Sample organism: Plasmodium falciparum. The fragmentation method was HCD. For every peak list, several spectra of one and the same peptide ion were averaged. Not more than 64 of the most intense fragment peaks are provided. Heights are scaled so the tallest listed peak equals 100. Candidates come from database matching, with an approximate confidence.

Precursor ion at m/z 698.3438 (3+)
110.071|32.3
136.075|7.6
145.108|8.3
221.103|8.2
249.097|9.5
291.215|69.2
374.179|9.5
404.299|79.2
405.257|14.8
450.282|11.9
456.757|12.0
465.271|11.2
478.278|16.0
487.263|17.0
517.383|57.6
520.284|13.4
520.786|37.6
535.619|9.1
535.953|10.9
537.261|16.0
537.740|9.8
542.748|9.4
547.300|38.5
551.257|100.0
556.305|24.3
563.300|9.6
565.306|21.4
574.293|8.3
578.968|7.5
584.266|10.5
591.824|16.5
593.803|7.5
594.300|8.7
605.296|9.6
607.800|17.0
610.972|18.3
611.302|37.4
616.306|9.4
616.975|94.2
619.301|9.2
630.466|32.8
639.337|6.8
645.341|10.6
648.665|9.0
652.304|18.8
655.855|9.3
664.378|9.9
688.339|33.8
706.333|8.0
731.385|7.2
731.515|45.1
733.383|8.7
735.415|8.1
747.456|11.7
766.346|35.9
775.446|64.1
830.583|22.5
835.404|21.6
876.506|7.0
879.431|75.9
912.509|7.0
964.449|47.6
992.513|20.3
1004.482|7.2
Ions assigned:
652.304	y5
766.346	y6
879.431	y7
992.513	y8
374.179	b2
487.263	b3
574.293	b4
688.339	b5
835.404	b6
964.449	b7
551.257	b8 2+
607.800	b9 2+
542.748	b8-NH3 2+
478.278	int. HIIN
110.071	H immonium
145.108	whole tag
Peptide: [iTRAQ4plex]-DNLSNFEHIINSFQDR (firm)
Calculated monoisotopic mass: 2092.0096 Da
Matched intensity: 33%
Cleavages seen: 10 of 15
Residues the ladder does not order: D1-N2, S12-R16